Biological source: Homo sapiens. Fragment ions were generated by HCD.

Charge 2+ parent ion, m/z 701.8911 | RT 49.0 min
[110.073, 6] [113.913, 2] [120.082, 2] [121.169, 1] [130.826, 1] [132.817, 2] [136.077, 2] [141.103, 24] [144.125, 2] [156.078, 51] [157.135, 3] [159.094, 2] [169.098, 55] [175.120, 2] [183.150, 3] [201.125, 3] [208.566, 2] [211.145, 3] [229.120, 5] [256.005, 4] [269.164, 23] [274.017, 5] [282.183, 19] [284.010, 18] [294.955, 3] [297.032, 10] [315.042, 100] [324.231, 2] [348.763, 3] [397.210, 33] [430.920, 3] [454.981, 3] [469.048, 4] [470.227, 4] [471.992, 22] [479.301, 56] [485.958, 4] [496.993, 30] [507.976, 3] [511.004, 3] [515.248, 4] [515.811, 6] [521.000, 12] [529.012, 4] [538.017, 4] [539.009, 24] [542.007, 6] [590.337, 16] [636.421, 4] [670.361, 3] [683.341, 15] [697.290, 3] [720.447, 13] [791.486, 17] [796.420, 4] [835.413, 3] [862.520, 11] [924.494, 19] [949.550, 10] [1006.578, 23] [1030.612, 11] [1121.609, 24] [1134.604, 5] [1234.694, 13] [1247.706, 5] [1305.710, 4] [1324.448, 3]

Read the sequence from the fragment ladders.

With m/z 701.8911 and charge 2+, the precursor has a neutral mass of 1401.768 Da.

The y ions, taken from the C-terminus, build up from water plus a proton (19.018):
y1 156.078: +137.060 = H
y2 269.164: +113.086 = L/I
y4 479.301: +210.137 = a mass that would fit L/I + P
y6 720.447: +241.146 = a mass that would fit L/I + Q
y7 791.486: +71.039 = A
y8 862.520: +71.034 = A
y9 949.550: +87.030 = S
y10 1006.578: +57.028 = G
y11 1121.609: +115.031 = D
y12 1234.694: +113.085 = L/I
From: last y ion; to: whole peptide (MH+); difference: 168.08 = a mass that would fit A + P

b-ion series, N-terminus onward, starting at 1.007 (a proton):
b2 169.098: +168.091 = a mass that would fit A + P
b3 282.183: +113.085 = L/I
b4 397.210: +115.027 = D
b 683.341: +286.131 = unidentified residues
b 796.420: +113.079 = L/I
b 924.494: +128.074 = Q
b 1247.706: +323.212 = unidentified residues
Remainder from the last b ion to MH+ minus water: 137.06 = H

Sequence with mass gaps: [168.091]LDGSAALQ[210.137]LH. Leu and Ile weigh the same, so both are written L.

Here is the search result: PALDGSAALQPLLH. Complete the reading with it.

168.091 = PA (calculated 168.090)
210.137 = PL (calculated 210.137)
Total: 1401.762 Da calculated, 1401.768 Da from the precursor.

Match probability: 99%
Interpreted peaks: y1 (156.078), y2 (269.164), y4 (479.301), y6 (720.447), y7 (791.486), y8 (862.520), y9 (949.550), y10 (1006.578), y11 (1121.609), y12 (1234.694), y13 (1305.710), b2 (169.098), b3 (282.183), b4 (397.210), b8 (683.341), b9 (796.420), b10 (924.494), b12 (1134.604), b13 (1247.706), y5-NH3 (590.337), a2 (141.103), internal PL-CO (183.150), internal LD-CO (201.125), internal PL (211.145), internal LD (229.120), internal PLL (324.231), imm H (110.073)